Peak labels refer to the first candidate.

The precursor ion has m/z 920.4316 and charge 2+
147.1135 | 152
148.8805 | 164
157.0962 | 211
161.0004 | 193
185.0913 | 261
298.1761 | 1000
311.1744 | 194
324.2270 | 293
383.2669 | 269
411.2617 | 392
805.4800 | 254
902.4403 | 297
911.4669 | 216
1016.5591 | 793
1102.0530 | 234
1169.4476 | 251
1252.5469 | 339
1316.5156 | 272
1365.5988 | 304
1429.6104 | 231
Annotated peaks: y(1)+ +K = 147.11, y(10)+ = 1169.45, y(11)+ +F = 1316.52, y(12)+ +I = 1429.61, b(2)+ +SP = 185.09, b(3)+ +L = 298.18, b(4)+ +I = 411.26, a(2)+ = 157.10, a(4)+ = 383.27, PLI internal = 324.23
Best match: SPLIIFSDC[+57.0215]DM[+15.9949]NNAVK (prob. 0.90)
PTMs: carbamidomethylation on C9 and oxidation on M11; Calculated mass: 1838.8543 Da; Precursor mass error: -3.1 ppm; Protein: 4-trimethylaminobutyraldehyde dehydrogenase (ALDH9A1, P49189); Taxon: Homo sapiens

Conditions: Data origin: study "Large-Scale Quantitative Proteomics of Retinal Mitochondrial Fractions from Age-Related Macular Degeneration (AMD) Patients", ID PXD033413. The sample comes from Homo sapiens. Digestion: trypsin. Acquisition was done on Orbitrap Fusion Lumos.